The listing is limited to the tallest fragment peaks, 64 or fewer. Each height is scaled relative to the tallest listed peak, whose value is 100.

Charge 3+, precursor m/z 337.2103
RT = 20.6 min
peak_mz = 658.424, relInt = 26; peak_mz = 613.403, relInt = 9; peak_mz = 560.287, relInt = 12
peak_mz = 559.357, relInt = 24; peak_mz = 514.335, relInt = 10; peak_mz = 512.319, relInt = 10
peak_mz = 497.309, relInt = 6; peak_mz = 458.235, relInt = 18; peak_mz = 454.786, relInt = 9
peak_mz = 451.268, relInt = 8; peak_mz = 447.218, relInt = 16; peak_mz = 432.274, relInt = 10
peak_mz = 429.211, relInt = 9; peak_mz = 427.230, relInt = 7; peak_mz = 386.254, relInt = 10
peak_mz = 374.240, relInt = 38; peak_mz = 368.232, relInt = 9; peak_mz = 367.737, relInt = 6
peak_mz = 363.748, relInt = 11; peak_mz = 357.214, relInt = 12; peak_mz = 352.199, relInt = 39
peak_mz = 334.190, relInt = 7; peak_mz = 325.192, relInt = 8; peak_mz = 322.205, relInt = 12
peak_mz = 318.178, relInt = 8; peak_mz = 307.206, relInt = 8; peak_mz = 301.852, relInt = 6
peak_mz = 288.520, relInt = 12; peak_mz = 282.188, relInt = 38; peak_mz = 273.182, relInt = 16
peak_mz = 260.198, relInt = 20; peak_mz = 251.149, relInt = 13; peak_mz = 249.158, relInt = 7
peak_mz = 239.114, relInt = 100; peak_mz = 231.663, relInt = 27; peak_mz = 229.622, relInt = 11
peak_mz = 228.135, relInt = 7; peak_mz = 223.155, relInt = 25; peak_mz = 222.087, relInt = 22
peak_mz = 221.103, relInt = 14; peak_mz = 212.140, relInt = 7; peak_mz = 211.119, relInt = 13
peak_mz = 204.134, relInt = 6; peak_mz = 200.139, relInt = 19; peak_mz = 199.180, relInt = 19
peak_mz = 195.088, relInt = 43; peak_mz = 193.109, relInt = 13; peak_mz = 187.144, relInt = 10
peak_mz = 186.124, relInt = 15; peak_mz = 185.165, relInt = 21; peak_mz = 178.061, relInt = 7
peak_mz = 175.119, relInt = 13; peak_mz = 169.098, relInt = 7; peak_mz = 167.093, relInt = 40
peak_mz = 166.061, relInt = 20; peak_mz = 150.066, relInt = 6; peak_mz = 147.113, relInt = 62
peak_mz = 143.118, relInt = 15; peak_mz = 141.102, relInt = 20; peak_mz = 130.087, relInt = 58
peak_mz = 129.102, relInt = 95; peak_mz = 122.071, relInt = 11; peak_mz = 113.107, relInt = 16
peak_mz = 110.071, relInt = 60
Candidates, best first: {"THIVK(cam)NLK": "fairly high"}
PTMs: carbamidomethylation on K5
Theoretical neutral mass: 1008.6080 Da
Precursor error: +1.0 ppm
Share of listed intensity explained: 48%
Neutral mass: 1008.609 Da
Stretches of unproven order: none
Matched peaks:
110.07 → imm(H)
129.10 → y1-H2O+
130.09 → y1-NH3+
147.11 → y1+
211.12 → a2+
221.10 → b2-H2O+
239.11 → b2+
260.20 → y2+
334.19 → b3-H2O+
352.20 → b3+
357.21 → y3-NH3+
374.24 → y3+
386.25 → y6++
451.27 → b4+
454.79 → y7++
512.32 → internal-IVK(cam)N
559.36 → y4+
658.42 → y5+

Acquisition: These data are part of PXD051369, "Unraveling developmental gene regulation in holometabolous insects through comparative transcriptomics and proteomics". Sample from Bombyx mori. The sample: material: whole animal; time: egg, freshly laid (white); stage: egg. The enzyme used for digestion was trypsin. The spectra come from Orbitrap Exploris 480, and fragmentation was by HCD.